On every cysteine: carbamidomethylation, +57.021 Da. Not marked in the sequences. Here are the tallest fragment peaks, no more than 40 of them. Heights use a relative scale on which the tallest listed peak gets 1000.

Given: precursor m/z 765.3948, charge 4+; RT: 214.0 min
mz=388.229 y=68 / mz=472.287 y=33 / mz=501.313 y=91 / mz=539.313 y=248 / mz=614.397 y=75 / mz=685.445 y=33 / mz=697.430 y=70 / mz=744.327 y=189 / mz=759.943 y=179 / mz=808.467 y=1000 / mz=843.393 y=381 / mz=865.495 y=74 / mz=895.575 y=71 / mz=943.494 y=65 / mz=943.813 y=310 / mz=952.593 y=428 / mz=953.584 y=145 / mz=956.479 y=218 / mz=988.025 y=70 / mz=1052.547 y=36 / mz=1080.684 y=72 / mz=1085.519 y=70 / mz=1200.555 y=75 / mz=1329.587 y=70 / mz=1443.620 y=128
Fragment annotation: 388.229: y3, 501.313: y4, 614.397: y5, 895.575: y8, 952.593: y9, 1080.684: y10, 759.943: y14++, 808.467: y15++, 539.313: y15+++, 865.495: y16++, 744.327: b7, 843.393: b8, 956.479: b9, 1085.519: b10, 1200.555: b11, 1329.587: b12, 1443.620: b13
Interpretation: NSDGRVDVLEDENPGAFYKGPLALLVNR
P(correct): 0.99
Modified residues: none | Elemental formula: C134H212N38O44 | Calculated monoisotopic mass: 3057.5520 Da | Matched intensity: 82% | Bond coverage: 14 of 27 | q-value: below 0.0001 | Source protein: Tail-specific protease prc (prc, Q88M55) | Protein positions: 454-481 | Observed mass: 3057.550 Da

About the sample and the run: The sample material stems from Pseudomonas putida KT2440. Enzyme: trypsin. The experiment used LTQ Orbitrap XL as its mass spectrometer.